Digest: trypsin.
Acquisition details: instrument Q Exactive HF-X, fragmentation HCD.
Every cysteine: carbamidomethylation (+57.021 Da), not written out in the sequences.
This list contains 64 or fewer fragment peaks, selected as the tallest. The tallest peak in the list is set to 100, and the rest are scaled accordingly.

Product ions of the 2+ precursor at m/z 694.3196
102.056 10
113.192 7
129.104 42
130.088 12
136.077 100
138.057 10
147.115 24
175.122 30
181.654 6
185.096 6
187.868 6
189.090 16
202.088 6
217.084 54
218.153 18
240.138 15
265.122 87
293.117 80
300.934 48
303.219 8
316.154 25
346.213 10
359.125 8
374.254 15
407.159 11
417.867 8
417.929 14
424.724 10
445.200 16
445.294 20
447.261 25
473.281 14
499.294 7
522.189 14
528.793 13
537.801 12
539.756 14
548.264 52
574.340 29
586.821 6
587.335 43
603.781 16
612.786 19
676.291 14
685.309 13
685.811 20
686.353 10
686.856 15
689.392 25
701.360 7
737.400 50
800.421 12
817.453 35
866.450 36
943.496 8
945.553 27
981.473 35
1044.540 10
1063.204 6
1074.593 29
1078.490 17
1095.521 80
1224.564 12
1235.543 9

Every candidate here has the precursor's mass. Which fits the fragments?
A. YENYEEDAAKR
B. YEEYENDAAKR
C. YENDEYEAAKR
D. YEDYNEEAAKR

The answer is C, YENDEYEAAKR. Looking at matched b and y ions, we get 11 for A, 9 for B, 15 for C and 10 for D.

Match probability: 0.99
What each peak is: 175.122: y1, 303.219: y2, 374.254: y3, 445.294: y4, 574.340: y5, 737.400: y6, 866.450: y7, 981.473: y8, 1095.521: y9, 548.264: y9^2+, 1224.564: y10, 612.786: y10^2+, 293.117: b2, 407.159: b3, 522.189: b4, 424.724: y7-H2O^2+, 1078.490: y9-NH3, 539.756: y9-NH3^2+, 603.781: y10-H2O^2+, 265.122: a2, 685.309: p-H2O^2+, 685.811: p-NH3^2+, 359.125: internal END, 102.056: imm. E, 136.077: imm. Y